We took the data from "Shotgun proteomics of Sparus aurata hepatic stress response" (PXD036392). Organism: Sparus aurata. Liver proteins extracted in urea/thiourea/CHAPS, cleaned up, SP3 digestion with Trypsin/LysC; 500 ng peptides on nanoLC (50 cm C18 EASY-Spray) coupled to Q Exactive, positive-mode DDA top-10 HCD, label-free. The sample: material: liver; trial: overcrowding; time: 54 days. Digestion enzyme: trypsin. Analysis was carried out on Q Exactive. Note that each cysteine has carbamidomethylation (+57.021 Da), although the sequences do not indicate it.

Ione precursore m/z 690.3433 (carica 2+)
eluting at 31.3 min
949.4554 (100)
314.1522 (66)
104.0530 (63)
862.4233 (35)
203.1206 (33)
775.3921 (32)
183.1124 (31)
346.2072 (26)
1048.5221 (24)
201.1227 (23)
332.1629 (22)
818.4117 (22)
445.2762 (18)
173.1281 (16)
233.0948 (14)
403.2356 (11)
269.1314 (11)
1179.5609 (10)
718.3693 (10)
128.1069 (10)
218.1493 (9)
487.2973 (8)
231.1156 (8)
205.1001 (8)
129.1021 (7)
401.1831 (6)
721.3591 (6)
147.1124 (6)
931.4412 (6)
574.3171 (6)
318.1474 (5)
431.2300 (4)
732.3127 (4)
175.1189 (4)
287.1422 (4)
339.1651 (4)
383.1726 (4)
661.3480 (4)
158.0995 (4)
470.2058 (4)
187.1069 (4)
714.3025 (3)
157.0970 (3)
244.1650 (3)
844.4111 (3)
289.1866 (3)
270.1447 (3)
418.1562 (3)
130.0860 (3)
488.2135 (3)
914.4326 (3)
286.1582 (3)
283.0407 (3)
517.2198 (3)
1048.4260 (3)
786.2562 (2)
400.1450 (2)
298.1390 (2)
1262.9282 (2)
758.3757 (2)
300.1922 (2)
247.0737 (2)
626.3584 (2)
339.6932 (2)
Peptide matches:
  VTMVSSGGSEVGAAK - firm
Mods: none; Calculated mass: 1378.6762 Da; Cleavages seen: 13 of 14; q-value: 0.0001; From protein: Flotillin (FLOT1, A0A671YMV4); Organism: Sparus aurata
Identified fragments: 104.05 is M immonium, 129.10 is y1-18, 130.09 is y1-17, 147.11 is y1, 157.10 is VG internal, 173.13 is a2, 183.11 is b2-18, 187.11 is VS internal, 201.12 is b2, 203.12 is MV-28 internal, 205.10 is TM-28 internal, 218.15 is y2, 231.12 is MV internal, 233.09 is TM internal, 289.19 is y3, 314.15 is b3-18, 318.15 is MVS internal, 332.16 is b3, 346.21 is y4, 403.24 is a4, 431.23 is b4, 445.28 is y5, 574.32 is y6, 661.35 is y7, 718.37 is y8, 775.39 is y9, 844.41 is y10-18, 862.42 is y10, 931.44 is y11-18, 949.46 is y11, 1048.52 is y12, 1179.56 is y13